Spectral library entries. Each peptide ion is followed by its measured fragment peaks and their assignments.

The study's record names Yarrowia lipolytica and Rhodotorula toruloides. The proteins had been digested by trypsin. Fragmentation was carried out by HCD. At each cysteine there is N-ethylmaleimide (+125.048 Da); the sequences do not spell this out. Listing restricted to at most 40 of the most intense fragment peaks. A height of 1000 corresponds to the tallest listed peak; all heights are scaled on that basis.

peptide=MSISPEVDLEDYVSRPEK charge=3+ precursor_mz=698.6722
mz 146.063 intens 65
mz 173.128 intens 51 = internal-SI-CO
mz 178.326 intens 36
mz 191.084 intens 120 = a2
mz 201.068 intens 40 = b2-H2O
mz 201.122 intens 56 = internal-SI
mz 219.079 intens 129 = b2
mz 227.102 intens 48 = internal-PE
mz 288.155 intens 39 = internal-SIS
mz 314.152 intens 108 = b3-H2O
mz 326.169 intens 28 = internal-PEV
mz 332.164 intens 25 = b3
mz 373.208 intens 34 = y3
mz 401.187 intens 25 = b4-H2O
mz 419.195 intens 56 = b4
mz 441.196 intens 34 = internal-PEVD
mz 559.277 intens 162
mz 616.340 intens 62 = y5
mz 618.317 intens 25 = y10^2
mz 622.321 intens 26
mz 641.326 intens 29
mz 715.410 intens 29 = y6
mz 725.362 intens 71 = y12^2
mz 789.884 intens 45 = y13^2
mz 792.399 intens 33
mz 829.409 intens 30 = y14-H2O^2
mz 838.411 intens 1000 = y14^2
mz 848.932 intens 29
mz 872.920 intens 40 = y15-H2O^2
mz 878.473 intens 69 = y7
mz 881.927 intens 887 = y15^2
mz 938.469 intens 375 = y16^2
mz 972.977 intens 47 = y17-H2O^2
mz 981.985 intens 508 = y17^2
mz 986.969 intens 26
mz 993.497 intens 70 = y8
mz 1122.541 intens 73 = y9
mz 1235.624 intens 55 = y10
mz 1350.646 intens 79 = y11
mz 1449.722 intens 33 = y12
Match probability: 99%